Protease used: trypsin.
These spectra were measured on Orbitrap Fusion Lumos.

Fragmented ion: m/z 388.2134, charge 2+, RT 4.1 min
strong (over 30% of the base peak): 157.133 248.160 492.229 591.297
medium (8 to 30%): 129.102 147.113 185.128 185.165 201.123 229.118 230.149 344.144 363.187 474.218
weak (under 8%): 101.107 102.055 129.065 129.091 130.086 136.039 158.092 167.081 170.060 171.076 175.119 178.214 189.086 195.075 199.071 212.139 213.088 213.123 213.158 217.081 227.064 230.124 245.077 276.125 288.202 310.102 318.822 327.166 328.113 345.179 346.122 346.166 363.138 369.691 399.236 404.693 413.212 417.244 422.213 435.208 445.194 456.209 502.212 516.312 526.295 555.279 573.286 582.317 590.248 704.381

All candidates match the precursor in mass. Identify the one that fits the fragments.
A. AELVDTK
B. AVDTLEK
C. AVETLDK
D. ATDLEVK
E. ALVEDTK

E, ALVEDTK.

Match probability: 0.99
Matched peaks:
- 101.107: K immonium
- 102.055: E immonium
- 129.102: y1-H2O
- 130.086: y1-NH3
- 147.113: y1
- 157.133: a2
- 185.128: b2
- 185.165: internal LV-CO
- 189.086: internal DT-CO
- 199.071: internal DT-H2O
- 201.123: internal VE-CO
- 213.158: internal LV
- 217.081: internal DT
- 227.064: internal ED-H2O
- 229.118: internal VE
- 230.149: y2-H2O
- 245.077: internal ED
- 248.160: y2
- 328.113: internal EDT-H2O
- 344.144: internal VED
- 345.179: y3-H2O
- 346.122: internal EDT
- 363.187: y3
- 445.194: internal VEDT
- 474.218: y4-H2O
- 492.229: y4
- 573.286: y5-H2O
- 591.297: y5
- 704.381: y6